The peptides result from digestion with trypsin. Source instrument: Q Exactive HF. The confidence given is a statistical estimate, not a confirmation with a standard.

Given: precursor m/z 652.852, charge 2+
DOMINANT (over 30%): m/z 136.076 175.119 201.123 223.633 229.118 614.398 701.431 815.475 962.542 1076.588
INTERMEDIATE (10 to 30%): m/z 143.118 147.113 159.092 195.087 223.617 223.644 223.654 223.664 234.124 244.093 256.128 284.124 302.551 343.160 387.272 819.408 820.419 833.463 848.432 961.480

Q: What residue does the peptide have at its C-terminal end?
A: It is arginine (R).

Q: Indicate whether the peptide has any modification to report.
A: None to report.

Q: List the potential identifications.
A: VENFNSGGLLVR
Probability: 99%

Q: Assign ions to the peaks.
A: 175.119 y1; 201.123 a2; 229.118 b2; 244.093 int. EN; 343.160 b3; 387.272 y3; 614.398 y6; 701.431 y7; 815.475 y8; 962.542 y9; 1076.588 y10